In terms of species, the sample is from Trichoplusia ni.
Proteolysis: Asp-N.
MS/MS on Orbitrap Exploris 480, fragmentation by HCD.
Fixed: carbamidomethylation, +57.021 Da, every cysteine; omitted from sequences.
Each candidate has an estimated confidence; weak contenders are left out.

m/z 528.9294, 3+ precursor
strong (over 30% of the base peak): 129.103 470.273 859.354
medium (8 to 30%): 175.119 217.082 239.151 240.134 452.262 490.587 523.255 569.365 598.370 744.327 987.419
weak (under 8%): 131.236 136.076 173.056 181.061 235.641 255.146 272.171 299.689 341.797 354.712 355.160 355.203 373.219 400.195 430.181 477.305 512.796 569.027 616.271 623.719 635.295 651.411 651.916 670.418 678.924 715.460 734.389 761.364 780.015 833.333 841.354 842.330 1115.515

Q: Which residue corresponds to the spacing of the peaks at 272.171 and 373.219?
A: It works out to 101.048, which fits threonine (T) (residue mass 101.048).

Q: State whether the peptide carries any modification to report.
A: Negative.

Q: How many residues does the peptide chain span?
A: A total of 14 residues.

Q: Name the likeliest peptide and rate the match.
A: DGARESQDQKPTPR
How sure: 0.99

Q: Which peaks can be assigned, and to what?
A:
- y1 +R, 175.119
- y2 +P, 272.171
- y3 +T, 373.219
- y4 +P, 470.273
- y4^2, 235.641
- y5 +K, 598.370
- y5^2, 299.689
- y13^3, 490.587
- b2 +DG, 173.056
- b4 +AR, 400.195
- b6 +ES, 616.271
- b7 +Q, 744.327
- b8 +D, 859.354
- b8^2, 430.181
- b9 +Q, 987.419
- b10 +K, 1115.515
- y2-17, 255.146
- y4-18, 452.262
- y6-18^2, 354.712
- b8-18, 841.354
- b8-17, 842.330
- precursor-17^3, 523.255
- internal ES, 217.082